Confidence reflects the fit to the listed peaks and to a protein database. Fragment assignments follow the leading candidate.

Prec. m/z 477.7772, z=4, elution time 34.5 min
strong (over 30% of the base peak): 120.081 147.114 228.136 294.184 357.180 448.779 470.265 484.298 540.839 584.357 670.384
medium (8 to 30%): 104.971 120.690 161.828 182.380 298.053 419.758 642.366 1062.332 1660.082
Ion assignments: Imm-F = 120.081 | y1 = 147.114 | b2 = 228.136 | b3 = 357.180 | y7^2 = 448.779 | b4 = 470.265 | y8^2 = 484.298 | y9^2 = 540.839 | y10^2 = 584.357 | y12^2 = 670.384
First choice: NLELVGDSLAFLRPHVK (prob. 0.99)
Modified residues: none; Molecular formula: C87H142N24O24; Mass error: +8.8 ppm; Share of listed intensity explained: 71%; Cleavages seen: 9 of 16; Source protein: Citramalate synthase (C3Y92_08155, A0A4P6HJ41); Residues the ladder does not order: N1-L2, G6-D7, F11-V16

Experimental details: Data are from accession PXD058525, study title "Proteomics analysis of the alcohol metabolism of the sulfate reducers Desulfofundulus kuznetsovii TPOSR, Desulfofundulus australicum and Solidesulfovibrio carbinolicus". Sample details: material: cells; genotype: wild type; treatment: electron donor: ethanol; dose: 20 mM; medium: sulfate basal medium with cobalt and vitamin B12; time: mid-exponential phase. The peptides result from digestion with trypsin. The fragmentation method was HCD, and the measurements were made on Orbitrap Exploris 480.